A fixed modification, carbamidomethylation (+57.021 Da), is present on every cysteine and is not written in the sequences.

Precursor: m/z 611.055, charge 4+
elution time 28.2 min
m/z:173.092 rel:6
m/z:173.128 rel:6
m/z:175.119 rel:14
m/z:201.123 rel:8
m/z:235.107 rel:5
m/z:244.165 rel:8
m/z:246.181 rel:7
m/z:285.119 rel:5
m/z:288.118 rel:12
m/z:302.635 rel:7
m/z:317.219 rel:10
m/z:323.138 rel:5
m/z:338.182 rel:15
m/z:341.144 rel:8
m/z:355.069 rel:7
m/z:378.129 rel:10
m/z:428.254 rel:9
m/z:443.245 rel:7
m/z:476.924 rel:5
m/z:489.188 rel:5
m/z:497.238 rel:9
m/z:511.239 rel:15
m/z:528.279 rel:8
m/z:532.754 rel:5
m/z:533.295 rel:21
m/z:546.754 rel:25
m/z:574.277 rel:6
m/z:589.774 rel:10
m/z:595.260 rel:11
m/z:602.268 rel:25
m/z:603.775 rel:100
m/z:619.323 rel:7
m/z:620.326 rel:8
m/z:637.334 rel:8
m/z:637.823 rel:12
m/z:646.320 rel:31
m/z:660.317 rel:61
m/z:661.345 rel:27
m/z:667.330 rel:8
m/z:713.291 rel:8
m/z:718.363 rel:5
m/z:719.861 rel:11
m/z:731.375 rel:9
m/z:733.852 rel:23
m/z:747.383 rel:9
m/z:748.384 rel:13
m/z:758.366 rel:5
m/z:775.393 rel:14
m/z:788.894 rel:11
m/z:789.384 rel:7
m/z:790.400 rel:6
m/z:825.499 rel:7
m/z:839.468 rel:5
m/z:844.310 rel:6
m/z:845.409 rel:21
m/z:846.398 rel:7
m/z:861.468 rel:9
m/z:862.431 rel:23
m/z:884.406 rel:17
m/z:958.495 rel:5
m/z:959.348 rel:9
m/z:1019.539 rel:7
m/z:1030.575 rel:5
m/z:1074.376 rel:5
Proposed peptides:
1) CRDGIPANHANIFLSNGASEAVK, very strong, 99%
Elemental formula: C103H165N33O34S
Theoretical neutral mass: 2440.1917 Da
Taxon: Echinococcus multilocularis
Fragment annotation: 173.13 [internal-LS-CO] | 201.12 [internal-LS] | 246.18 [y2] | 288.12 [internal-ASE] | 317.22 [y3] | 428.25 [y4-H2O] | 489.19 [b4] | 511.24 [b9(2+)] | 533.30 [y5] | 546.75 [b10(2+)] | 574.28 [a5] | 595.26 [b11-NH3(2+)] | 602.27 [b5] | 603.78 [b11(2+)] | 660.32 [b12(2+)] | 733.85 [b13(2+)] | 758.37 [y8-NH3] | 775.39 [y8] | 790.40 [b14(2+)] | 845.41 [y9-NH3] | 862.43 [y9] | 884.41 [b8]

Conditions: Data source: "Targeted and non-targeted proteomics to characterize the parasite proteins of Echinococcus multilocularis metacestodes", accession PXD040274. Biological source: Echinococcus multilocularis. Sample details: material: metacestode vesicle tissue; method: nanoLC C18, Q Exactive, data-dependent label-free. The proteins had been digested by trypsin. Fragmentation was carried out by HCD.